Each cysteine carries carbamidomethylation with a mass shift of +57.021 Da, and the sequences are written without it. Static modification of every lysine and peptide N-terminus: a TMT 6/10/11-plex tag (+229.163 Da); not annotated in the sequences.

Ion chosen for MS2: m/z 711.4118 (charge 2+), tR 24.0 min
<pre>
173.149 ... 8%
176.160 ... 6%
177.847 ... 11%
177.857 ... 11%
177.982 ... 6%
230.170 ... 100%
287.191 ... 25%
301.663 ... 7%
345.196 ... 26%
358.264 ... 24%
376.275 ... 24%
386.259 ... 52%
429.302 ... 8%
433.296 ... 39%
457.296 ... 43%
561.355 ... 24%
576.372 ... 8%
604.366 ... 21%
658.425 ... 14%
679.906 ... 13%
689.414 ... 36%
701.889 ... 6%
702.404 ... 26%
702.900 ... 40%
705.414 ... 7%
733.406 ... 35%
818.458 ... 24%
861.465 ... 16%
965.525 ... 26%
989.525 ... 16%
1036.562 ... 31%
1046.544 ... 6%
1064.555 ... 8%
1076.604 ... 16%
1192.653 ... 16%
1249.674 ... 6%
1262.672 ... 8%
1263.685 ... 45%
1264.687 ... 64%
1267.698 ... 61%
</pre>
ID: GVAFEQQGK
P(correct): 99%
Close rivals: -
PTMs: only the fixed ones
Mass error: +0.7 ppm
Cleavages seen: 8 of 8
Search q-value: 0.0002
Protein match: MBL fold metallo-hydrolase (E8L03_03655, A0ABX6NCK7)
Observed mass: 1420.809 Da
Residues whose order the peaks leave open: none
Peak identities:
mz,ion
230.17,tag ion
287.19,b1+
358.26,a2+
376.28,y1+
386.26,b2+
429.30,a3+
433.30,y2+
457.30,b3+
561.36,y3+
576.37,a4+
604.37,b4+
689.41,y4+
702.40,precursor-H2O++
702.90,precursor-NH3++
705.41,a5+
733.41,b5+
818.46,y5+
861.47,b6+
965.53,y6+
989.53,b7+
1036.56,y7+
1046.54,b8+

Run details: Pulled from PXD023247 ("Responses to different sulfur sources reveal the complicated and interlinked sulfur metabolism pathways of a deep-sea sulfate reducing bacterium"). In terms of species, the sample is from Oceanidesulfovibrio marinus. Experimental condition: run type: fraction series; strain: CS1; material: cells. Protein digestion was performed with trypsin. Setup: Q Exactive Plus, HCD.